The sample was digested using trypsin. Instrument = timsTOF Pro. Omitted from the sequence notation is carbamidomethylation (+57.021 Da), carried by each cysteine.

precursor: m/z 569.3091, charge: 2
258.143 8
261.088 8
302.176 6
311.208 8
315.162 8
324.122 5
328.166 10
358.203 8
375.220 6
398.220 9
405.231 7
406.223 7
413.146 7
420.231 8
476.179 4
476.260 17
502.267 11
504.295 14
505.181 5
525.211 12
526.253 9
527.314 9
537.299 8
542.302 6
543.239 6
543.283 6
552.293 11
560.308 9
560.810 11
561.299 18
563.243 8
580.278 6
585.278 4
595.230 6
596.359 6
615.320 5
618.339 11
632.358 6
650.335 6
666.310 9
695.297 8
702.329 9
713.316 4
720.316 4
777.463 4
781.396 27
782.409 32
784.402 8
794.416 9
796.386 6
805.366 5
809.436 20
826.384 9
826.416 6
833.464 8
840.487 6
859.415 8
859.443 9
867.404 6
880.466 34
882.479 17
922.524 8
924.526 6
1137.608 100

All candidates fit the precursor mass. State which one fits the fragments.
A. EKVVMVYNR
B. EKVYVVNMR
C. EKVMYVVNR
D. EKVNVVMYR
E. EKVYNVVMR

Answer: E (EKVYNVVMR). Matched b and y ions: 3 for A, 4 for B, 3 for C, 3 for D and 6 for E.

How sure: firm
Assigned peaks: prec at 1137.608; y_7 at 880.466; y_6 at 781.396; y_4 at 504.295; prec-18^2 13C at 560.810; y_5 at 618.339; b_4-18 at 502.267; prec-18^2 at 560.308; b_2 at 258.143; y_3 at 405.231